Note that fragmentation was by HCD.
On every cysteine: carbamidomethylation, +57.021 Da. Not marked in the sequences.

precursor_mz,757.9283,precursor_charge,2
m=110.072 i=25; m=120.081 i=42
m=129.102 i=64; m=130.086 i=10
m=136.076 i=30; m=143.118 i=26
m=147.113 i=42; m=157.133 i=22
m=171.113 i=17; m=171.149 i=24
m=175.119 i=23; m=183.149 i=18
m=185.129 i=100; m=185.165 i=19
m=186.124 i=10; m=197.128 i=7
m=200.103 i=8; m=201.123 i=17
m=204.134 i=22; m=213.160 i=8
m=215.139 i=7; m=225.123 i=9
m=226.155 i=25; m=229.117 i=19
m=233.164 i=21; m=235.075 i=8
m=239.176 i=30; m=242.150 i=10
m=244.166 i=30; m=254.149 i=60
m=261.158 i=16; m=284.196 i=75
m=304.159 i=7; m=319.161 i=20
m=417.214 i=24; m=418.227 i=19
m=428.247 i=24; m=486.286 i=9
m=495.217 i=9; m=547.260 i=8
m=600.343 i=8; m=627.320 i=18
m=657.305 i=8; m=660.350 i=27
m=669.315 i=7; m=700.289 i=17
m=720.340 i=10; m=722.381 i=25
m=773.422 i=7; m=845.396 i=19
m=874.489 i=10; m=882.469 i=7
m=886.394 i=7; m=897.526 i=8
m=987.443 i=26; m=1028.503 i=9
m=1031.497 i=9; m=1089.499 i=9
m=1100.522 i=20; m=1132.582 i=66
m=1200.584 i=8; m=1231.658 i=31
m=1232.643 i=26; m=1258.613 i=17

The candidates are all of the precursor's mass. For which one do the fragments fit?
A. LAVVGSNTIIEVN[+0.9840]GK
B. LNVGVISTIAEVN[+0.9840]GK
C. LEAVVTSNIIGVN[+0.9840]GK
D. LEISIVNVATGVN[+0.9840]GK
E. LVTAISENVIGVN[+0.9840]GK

Candidate A. Series b and y, matched ions: 10 for A, 5 for B, 4 for C, 4 for D and 5 for E.

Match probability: 99%
Peak labels:
- 129.102: y_1-H2O
- 130.086: y_1-NH3
- 147.113: y_1
- 157.133: a_2
- 185.129: b_2
- 186.124: y_2-H2O
- 204.134: y_2
- 284.196: b_3
- 319.161: y_3
- 418.227: y_4
- 660.350: y_6
- 874.489: y_8
- 1132.582: y_11
- 1231.658: y_12